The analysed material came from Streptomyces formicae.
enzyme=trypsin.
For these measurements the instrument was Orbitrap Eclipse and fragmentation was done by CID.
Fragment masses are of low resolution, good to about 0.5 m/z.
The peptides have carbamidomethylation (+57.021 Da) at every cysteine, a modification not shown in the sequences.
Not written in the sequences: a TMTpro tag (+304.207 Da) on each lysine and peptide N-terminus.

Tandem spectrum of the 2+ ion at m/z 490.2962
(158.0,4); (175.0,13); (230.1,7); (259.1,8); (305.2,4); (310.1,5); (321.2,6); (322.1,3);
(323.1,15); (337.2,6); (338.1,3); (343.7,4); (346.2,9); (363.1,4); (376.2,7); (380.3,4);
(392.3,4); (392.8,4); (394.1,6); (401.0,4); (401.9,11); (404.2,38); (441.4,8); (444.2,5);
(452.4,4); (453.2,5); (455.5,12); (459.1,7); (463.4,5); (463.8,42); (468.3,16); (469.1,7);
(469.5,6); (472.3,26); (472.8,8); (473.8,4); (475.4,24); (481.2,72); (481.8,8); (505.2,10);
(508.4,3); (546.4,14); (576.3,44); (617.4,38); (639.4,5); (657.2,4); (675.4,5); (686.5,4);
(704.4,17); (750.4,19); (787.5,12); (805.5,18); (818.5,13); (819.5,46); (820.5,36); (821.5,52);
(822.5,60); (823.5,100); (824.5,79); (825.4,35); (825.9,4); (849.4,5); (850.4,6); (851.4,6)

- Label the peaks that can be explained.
  175.0 y1
363.1 y3
505.2 y5
576.3 y6
404.2 b1
475.4 b2
546.4 b3
617.4 b4
704.4 b5
805.5 b6
259.1 y2-NH3
346.2 y3-NH3
686.5 b5-H2O
787.5 b6-H2O
376.2 a1
481.2 prec-H2O++

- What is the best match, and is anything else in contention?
  VAAASTR, firm, 99%

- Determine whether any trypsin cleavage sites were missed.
  No missed sites.

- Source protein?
  Peptidase S8/S53 domain-containing protein (KY5_5080, A0A291QEW0), residues 993 to 999.